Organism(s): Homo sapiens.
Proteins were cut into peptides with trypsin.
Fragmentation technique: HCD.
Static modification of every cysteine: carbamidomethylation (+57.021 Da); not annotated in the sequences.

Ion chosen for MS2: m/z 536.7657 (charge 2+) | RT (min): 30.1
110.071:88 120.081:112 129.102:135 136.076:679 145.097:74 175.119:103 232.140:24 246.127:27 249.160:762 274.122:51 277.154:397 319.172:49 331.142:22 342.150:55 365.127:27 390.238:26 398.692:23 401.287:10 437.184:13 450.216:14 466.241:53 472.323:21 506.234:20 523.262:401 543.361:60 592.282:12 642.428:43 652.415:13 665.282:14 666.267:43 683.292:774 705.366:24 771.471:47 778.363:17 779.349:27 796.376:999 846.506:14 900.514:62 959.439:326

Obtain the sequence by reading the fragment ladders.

The precursor ion at m/z 536.7657 carries charge 2+, so its neutral mass is 1071.517 Da.

y ladder, read from the C-terminal end, beginning with water plus a proton (19.018):
y1 175.119: +156.101 = R
y2 232.140: +57.021 = G
y3 319.172: +87.032 = S
y4 466.241: +147.069 = F
y5 523.262: +57.021 = G
y6 683.292: +160.030 = C(+57.02)
y7 796.376: +113.084 = L/I
y8 959.439: +163.063 = Y
From the final y ion to the full peptide (MH+): 113.09 = L/I

Starting from a proton (1.007), the b series reads from the N-terminus:
b2 277.154: +276.147 = a mass that would fit L/I + Y
b3 390.238: +113.084 = L/I

The matching sequence is IYLCGFSGR, which has a calculated mass of 1071.517 Da. The ladders do not distinguish L from I.

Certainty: almost certain
Assigned peaks:
ion	m/z
immonium F	120.081
immonium Y	136.076
y1	175.119
y2	232.140
internal LC-28	246.127
a2	249.160
internal LC	274.122
b2	277.154
y3	319.172
internal LCG	331.142
y6(2+)	342.150
internal CGF	365.127
b3	390.238
y7(2+)	398.692
internal YLC	437.184
y4	466.241
y5-17	506.234
y5	523.262
y6-18	665.282
y6-17	666.267
y6	683.292
y7-18	778.363
y7-17	779.349
y7	796.376
y8	959.439